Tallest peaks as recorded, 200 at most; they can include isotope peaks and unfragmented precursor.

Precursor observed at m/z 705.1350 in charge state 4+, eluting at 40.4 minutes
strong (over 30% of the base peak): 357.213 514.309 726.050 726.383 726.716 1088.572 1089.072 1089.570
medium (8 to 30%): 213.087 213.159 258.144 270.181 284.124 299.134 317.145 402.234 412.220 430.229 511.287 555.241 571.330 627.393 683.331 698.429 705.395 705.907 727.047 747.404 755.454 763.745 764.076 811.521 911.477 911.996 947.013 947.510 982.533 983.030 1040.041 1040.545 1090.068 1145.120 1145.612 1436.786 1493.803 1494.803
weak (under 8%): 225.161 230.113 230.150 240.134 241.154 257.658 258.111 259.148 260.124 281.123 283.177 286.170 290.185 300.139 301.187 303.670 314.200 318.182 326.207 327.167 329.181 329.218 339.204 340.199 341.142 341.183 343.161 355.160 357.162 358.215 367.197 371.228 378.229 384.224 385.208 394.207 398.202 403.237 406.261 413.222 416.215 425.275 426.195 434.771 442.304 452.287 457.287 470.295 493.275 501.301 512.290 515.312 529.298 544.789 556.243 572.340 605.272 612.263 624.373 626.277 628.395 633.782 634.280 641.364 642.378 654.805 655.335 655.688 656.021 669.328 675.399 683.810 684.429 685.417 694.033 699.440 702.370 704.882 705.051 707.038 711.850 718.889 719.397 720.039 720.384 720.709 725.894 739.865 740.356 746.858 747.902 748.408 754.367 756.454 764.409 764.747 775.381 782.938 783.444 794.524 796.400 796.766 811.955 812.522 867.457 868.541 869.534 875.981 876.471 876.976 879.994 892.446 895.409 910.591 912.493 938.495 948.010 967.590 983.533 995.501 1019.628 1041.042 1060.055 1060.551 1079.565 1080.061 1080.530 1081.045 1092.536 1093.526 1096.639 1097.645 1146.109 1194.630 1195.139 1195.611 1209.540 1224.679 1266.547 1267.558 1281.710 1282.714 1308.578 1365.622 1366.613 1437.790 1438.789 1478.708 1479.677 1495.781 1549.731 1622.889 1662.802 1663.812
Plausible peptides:
1. TASGIVIPDAAAEKPDQGE(cam)VLAIGPGKR, 35%
2. TASGIVIPDAAAEKPD(cam)QGEVLAIGPGKR, 20%
3. TASGIVIPDAAAE(cam)KPDQGEVLAIGPGKR, 15%
Too few site-determining ions to place the modification firmly.
Neutral mass: 2816.511 Da
Annotated peaks for the first candidate:
  457.287 y4
  514.309 y5
  257.658 y5 2+
  627.393 y6
  314.200 y6 2+
  698.429 y7
  811.521 y8
  406.261 y8 2+
  910.591 y9
  1096.639 y10
  641.364 y12 2+
  1493.803 y14
  747.404 y14 2+
  875.981 y16 2+
  947.013 y18 2+
  982.533 y19 2+
  1040.041 y20 2+
  1088.572 y21 2+
  726.050 y21 3+
  1145.120 y22 2+
  763.745 y22 3+
  796.766 y23 3+
  260.124 b3
  317.145 b4
  430.229 b5
  529.298 b6
  642.378 b7
  867.457 y16-NH3 2+
  938.495 y18-NH3 2+
  1079.565 y21-H2O 2+
  1080.061 y21-NH3 2+
  299.134 b4-H2O
  412.220 b5-H2O
  511.287 b6-H2O
  624.373 b7-H2O
  402.234 a5
  501.301 a6
  213.087 internal PD
  213.159 internal IV
  230.150 internal EK-CO
  240.134 internal EK-H2O
  258.144 internal EK
  270.181 internal GIV
  283.177 internal PGK
  284.124 internal PDA
  329.181 internal AEK
  339.204 internal AIGP
  340.199 internal GPGK
  341.142 internal PDQ
  341.183 internal KPD
  343.161 internal GE(cam)V
  355.160 internal PDAA
  357.213 internal SGIV
  426.195 internal PDAAA
  555.241 internal PDAAAE
  259.148 internal EK 13C
  300.139 b4-H2O 13C
  358.215 internal SGIV 13C
  403.237 a5 13C
  413.222 b5-H2O 13C
  512.290 b6-H2O 13C
  515.312 y5 13C
  556.243 internal PDAAAE 13C
  628.395 y6 13C
  726.383 y21 3+ 13C
  726.716 y21 3+ 13C2
  727.047 y21 3+ 13C3
  747.902 y14 2+ 13C
  748.408 y14 2+ 13C2
  764.076 y22 3+ 13C
  764.409 y22 3+ 13C2
  764.747 y22 3+ 13C3
  812.522 y8 13C
  947.510 y18 2+ 13C
  948.010 y18 2+ 13C2
  983.030 y19 2+ 13C
  983.533 y19 2+ 13C2
  1040.545 y20 2+ 13C
  1041.042 y20 2+ 13C2
  1089.072 y21 2+ 13C
  1089.570 y21 2+ 13C2
  1090.068 y21 2+ 13C3
  1097.645 y10 13C
  1494.803 y14 13C

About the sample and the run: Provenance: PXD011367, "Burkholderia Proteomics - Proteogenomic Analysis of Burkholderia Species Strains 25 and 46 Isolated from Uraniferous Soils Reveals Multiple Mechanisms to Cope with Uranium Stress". Species of origin: Burkholderia sp. H5.7(2011). Experimental condition: strain: SRS-46; genome: SAMN08567954; material: cells; treatment: uranyl nitrate; dose: 1000 µM uranium; time: 1 day; medium: 4 M medium with 0.04% yeast extract. Protease: trypsin. The mass spectrometer used for acquisition was Q Exactive.